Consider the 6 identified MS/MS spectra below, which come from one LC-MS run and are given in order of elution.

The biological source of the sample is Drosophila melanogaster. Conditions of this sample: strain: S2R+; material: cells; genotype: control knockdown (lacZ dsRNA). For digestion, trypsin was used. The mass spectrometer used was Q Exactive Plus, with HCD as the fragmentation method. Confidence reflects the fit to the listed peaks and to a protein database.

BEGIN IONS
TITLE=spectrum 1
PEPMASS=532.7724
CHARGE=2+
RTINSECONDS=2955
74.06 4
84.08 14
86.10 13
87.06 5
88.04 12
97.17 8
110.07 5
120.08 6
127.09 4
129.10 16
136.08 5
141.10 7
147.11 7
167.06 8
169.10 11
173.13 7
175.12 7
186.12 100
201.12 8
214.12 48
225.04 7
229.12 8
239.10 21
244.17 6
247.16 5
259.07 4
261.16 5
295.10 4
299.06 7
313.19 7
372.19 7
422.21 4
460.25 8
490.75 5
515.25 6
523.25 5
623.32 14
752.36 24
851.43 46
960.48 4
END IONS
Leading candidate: NVVEYAQNK
Probability: 99%
Other candidates: none
PTMs: none | Error: +0.4 ppm | Matched intensity: 66% | Observed mass: 1063.530 Da
Identified fragments:
- 84.08: imm(K-NH3)
- 87.06: a1
- 129.10: y1-H2O
- 136.08: imm(Y)
- 147.11: y1
- 186.12: a2
- 201.12: internal VE-CO
- 214.12: b2
- 229.12: internal VE
- 261.16: y2
- 313.19: b3
- 372.19: y3-NH3
- 460.25: y4
- 623.32: y5
- 752.36: y6
- 851.43: y7

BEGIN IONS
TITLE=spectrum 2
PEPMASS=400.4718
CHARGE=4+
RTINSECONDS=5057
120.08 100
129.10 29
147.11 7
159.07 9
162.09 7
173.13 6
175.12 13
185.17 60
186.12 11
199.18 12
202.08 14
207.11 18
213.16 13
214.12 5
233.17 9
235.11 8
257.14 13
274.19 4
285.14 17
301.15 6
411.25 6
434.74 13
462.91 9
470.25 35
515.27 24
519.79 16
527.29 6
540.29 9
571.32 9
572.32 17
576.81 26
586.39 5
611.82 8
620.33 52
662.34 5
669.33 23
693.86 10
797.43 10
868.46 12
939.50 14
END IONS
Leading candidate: VIFSNVAAKEEHVR
Probability: 99%
Other candidates: none
PTMs: none | Error: +0.3 ppm | Matched intensity: 74% | Source protein: UDP-N-acetylglucosamine--peptide N-acetylglucosaminyltransferase 110 kDa subunit (sxc, Q7KJA9) | Observed mass: 1597.858 Da
Identified fragments:
- 120.08: imm(F)
- 175.12: y1
- 185.17: a2
- 186.12: internal NV-CO
- 202.08: internal SN
- 207.11: internal FS-CO
- 213.16: b2
- 214.12: internal NV
- 235.11: internal FS
- 274.19: y2
- 301.15: internal SNV
- 411.25: y3
- 434.74: y7++
- 462.91: y12+++
- 470.25: y8++
- 519.79: y9++
- 540.29: y4
- 576.81: y10++
- 611.82: y11-NH3++
- 620.33: y11++
- 669.33: y5
- 693.86: y12++
- 797.43: y6
- 868.46: y7
- 939.50: y8

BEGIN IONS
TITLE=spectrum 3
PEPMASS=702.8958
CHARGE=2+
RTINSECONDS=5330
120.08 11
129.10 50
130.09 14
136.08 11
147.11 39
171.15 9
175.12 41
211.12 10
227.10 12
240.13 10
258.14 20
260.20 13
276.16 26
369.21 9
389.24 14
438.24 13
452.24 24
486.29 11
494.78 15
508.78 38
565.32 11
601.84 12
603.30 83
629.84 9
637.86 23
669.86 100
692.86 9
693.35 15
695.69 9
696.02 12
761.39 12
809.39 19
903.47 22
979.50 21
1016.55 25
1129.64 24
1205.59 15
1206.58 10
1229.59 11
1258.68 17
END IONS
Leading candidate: GRKDEAFVIIEK
Probability: 90%
Other candidates: none
PTMs: none | Error: -0.2 ppm | Matched intensity: 41% | Source protein: Organic cation transporter protein (Orct, Q9VCA2) | Observed mass: 1403.777 Da
Identified fragments:
- 120.08: imm(F)
- 129.10: y1-H2O
- 130.09: y1-NH3
- 147.11: y1
- 258.14: y2-H2O
- 276.16: y2
- 389.24: y3
- 452.24: b8++
- 508.78: b9++
- 565.32: b10++
- 629.84: b11++
- 903.47: b8
- 1016.55: b9
- 1129.64: b10
- 1258.68: b11

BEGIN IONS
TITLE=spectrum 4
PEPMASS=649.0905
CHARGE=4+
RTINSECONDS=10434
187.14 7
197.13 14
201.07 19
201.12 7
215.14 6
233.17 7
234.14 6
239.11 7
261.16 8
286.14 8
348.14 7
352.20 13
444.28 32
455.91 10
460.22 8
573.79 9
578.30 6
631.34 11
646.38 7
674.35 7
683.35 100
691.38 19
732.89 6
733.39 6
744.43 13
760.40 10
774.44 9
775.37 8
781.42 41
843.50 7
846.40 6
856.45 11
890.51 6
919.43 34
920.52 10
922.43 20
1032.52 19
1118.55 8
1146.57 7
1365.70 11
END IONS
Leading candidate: THLPELC(nem)LPVPSDKEHIDPLSK
Probability: 90%
Other candidates: none
PTMs: N-ethylmaleimide on C7 | Error: +2.7 ppm | Matched intensity: 63% | Source protein: DENN domain-containing protein Crag (Crag, Q9W3D3) | Observed mass: 2592.333 Da
Identified fragments:
- 197.13: internal PV
- 201.12: internal LS
- 234.14: y2
- 239.11: b2
- 352.20: b3
- 444.28: y4
- 455.91: y12+++
- 460.22: b7++
- 578.30: b5
- 674.35: y12-H2O++
- 683.35: y12++
- 691.38: b6
- 732.89: y13++
- 733.39: y13++ M+1
- 781.42: y14++
- 919.43: b7
- 1032.52: b8
- 1365.70: y12

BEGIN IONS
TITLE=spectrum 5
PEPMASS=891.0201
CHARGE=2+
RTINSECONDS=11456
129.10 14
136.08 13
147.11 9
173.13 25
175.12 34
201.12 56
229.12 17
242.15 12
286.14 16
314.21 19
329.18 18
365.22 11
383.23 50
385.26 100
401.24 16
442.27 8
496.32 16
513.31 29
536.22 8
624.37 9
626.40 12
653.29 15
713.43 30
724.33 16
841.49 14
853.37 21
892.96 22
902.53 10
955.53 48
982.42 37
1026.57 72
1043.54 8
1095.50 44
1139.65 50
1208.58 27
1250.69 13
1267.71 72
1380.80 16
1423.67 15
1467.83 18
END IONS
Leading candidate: SLLSIQLANQSLQPLR
Probability: 99%
Other candidates: none
PTMs: none | Error: +2.8 ppm | Matched intensity: 70% | Source protein: Protein brunelleschi (brun, Q9VIL0) | Observed mass: 1780.026 Da
Identified fragments:
- 173.13: a2
- 175.12: y1
- 201.12: b2
- 242.15: internal IQ
- 314.21: b3
- 329.18: internal SIQ
- 383.23: b4-H2O
- 385.26: y3
- 401.24: b4
- 442.27: internal LSIQ
- 496.32: b5-H2O
- 513.31: y4
- 624.37: b6-H2O
- 626.40: y5
- 713.43: y6
- 841.49: y7
- 955.53: y8
- 1026.57: y9
- 1139.65: y10
- 1267.71: y11
- 1380.80: y12
- 1467.83: y13

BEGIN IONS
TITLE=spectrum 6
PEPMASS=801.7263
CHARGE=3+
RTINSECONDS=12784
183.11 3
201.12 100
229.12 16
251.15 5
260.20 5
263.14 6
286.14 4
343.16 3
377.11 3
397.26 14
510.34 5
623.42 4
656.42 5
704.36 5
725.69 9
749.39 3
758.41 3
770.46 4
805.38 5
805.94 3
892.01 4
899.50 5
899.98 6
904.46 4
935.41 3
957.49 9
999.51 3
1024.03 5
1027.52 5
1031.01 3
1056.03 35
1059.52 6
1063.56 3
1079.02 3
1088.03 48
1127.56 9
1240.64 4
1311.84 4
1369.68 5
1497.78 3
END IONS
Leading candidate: DIGGM(ox)DSTLKELC(nem)EM(ox)LIHIK
Probability: 99%
Other candidates: none
PTMs: oxidation on M5, N-ethylmaleimide on C13 and oxidation on M15 | Error: +1.6 ppm | Matched intensity: 86% | Source protein: Smallminded, isoform A (smid, Q9VS62) | Observed mass: 2402.157 Da
Identified fragments:
- 201.12: a2
- 229.12: b2
- 251.15: internal IH
- 260.20: y2
- 286.14: b3
- 343.16: b4
- 377.11: internal GGM(ox)D
- 397.26: y3
- 510.34: y4
- 623.42: y5
- 725.69: y18+++
- 749.39: y11++
- 770.46: y6
- 805.94: y12++
- 899.50: y7
- 899.98: y14++
- 957.49: y15++
- 1027.52: y17-CH4SO++
- 1031.01: y16++
- 1056.03: y18-CH4SO++
- 1059.52: y17++
- 1063.56: y8-CH4SO
- 1079.02: y18-H2O++
- 1088.03: y18++
- 1127.56: y8
- 1240.64: y9
- 1369.68: y10
- 1497.78: y11